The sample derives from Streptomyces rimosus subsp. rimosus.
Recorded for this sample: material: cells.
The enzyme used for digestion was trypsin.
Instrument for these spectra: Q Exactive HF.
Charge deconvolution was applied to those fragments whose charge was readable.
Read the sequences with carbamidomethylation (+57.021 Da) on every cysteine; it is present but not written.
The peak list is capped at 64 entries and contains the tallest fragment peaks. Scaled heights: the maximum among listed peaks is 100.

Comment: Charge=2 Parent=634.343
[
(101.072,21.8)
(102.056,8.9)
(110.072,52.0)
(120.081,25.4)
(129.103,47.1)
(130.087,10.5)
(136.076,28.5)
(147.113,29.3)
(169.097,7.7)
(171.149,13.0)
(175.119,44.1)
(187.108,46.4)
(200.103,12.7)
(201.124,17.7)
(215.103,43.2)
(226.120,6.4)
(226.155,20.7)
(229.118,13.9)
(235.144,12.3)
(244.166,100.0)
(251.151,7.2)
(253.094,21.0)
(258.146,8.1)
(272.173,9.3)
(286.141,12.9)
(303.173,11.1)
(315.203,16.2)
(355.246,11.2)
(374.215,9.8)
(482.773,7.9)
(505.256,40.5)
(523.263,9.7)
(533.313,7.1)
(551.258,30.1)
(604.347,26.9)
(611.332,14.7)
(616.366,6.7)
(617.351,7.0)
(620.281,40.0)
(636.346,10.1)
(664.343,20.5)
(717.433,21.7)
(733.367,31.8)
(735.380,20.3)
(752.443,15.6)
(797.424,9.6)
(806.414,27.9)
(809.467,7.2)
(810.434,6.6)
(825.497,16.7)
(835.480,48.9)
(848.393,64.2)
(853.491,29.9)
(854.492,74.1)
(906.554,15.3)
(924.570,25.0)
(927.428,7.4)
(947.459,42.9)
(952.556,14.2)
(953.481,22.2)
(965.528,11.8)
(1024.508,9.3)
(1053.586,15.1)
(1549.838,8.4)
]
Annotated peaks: y1 +K 147.11; y2 +P 244.17; y3 +A 315.20; y5 +AF 533.31; y6 +A 604.35; y7 +I 717.43; y8 +H 854.49; y10 +AQ 1053.59; b2 +DV 215.10; b3 +A 286.14; b5 +QH 551.26; b6 +I 664.34; b7 +A 735.38; b8 +A 806.41; b9 +F 953.48; y1-H2O 129.10; y1-NH3 130.09; y2-H2O 226.16; y9-NH3 965.53; a2 187.11; a3 258.15; a5 523.26; a6 636.35; internal AP 169.10; internal AQ 200.10; internal HI 251.15; imm Q 101.07; imm H 110.07; imm F 120.08
Shortlist: {"DVAQHIAAFAPK": "secure"}
Modified residues: none
Elemental formula: C58H90N16O16
Calculated monoisotopic mass: 1266.6721 Da
Bonds covered: 10 of 11
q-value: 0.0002
From protein: Elongation factor Ts (tsf, A0ABY3YYW5)
Protein's organism: Streptomyces rimosus